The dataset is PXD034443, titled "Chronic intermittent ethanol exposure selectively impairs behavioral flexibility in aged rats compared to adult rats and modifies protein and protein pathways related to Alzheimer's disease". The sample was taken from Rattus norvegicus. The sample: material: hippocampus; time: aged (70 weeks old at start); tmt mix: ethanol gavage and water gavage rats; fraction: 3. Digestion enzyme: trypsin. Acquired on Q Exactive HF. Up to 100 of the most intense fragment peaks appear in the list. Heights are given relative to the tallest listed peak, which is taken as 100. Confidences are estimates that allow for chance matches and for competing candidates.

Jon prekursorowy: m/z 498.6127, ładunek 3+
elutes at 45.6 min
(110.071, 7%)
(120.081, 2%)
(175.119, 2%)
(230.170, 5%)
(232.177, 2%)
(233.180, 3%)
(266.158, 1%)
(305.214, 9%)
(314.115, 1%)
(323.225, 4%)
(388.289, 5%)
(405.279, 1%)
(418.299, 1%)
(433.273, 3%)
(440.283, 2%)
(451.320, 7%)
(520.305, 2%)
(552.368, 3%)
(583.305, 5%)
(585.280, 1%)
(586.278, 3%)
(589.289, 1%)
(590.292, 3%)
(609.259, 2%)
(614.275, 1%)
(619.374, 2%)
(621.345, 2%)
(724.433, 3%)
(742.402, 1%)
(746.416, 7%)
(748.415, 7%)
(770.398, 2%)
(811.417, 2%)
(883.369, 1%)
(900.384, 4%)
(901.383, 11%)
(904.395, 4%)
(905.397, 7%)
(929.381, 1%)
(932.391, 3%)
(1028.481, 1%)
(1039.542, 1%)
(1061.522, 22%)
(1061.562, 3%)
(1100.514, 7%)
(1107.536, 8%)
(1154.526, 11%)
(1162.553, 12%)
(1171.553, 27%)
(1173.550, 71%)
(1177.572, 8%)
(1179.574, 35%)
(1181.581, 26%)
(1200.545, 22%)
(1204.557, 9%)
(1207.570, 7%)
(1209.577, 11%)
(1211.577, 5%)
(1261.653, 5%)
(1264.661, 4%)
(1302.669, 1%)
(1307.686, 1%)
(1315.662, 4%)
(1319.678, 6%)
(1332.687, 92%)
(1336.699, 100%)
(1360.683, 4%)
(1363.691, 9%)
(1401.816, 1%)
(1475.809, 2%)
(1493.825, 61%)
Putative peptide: (+304.21)-QSVELC(+57.02)K(+304.21) with a sodium ion in place of a proton (+21.982 Da); the site is not settled
Est. probability: 40%
Measured neutral mass: 1492.816 Da
Peak assignments: [(1493.83, "precursor"), (305.21, "cleaved tag"), (451.32, "y1"), (433.27, "b1"), (1061.56, "y6"), (724.43, "y3"), (770.40, "b4"), (619.37, "b3"), (520.31, "b2"), (742.40, "a4"), (405.28, "a1")]